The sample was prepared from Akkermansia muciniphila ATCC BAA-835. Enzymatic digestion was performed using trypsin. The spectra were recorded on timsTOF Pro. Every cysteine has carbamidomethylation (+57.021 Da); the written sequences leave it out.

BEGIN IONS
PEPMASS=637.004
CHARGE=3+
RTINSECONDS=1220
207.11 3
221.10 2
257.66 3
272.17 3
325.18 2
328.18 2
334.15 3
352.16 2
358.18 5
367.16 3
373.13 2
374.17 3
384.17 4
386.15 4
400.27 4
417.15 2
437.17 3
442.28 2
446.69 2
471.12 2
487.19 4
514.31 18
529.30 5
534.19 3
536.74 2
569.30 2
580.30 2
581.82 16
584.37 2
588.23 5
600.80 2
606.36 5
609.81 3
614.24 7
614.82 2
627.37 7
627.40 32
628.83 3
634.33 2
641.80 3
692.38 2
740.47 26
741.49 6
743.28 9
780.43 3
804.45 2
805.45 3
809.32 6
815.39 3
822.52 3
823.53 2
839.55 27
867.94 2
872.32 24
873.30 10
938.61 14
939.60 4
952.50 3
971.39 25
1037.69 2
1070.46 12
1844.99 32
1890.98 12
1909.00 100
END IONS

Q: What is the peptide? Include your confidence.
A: {"HM[Oxidation]TPMEEVVVLLNKPR": "good, 95%", "HMTPM[Oxidation]EEVVVLLNKPR": "speculative, 5%"}
The site of the modification is ambiguous.

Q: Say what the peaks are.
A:
b2-CH4SO 221.10
y4^2 257.66
y2 272.17
b3 386.15
y3 400.27
y4 514.31
b5 614.24
y5 627.40
b11^2 641.80
y6 740.47
b6 743.28
y14-NH3^2 804.45
y7-NH3 822.52
y7 839.55
b15^2 867.94
b7 872.32
y8 938.61
b8 971.39
y9 1037.69
b9 1070.46
precursor 1909.00

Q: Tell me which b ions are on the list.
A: b3, b5, b6, b7, b8, b9, b11 and b15.

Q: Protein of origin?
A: Pseudouridine synthase (Amuc_0242, B2UMD6), residues 66 to 81.

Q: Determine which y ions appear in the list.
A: y2, y3, y4, y5, y6, y7, y8 and y9.

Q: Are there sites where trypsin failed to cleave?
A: It has none.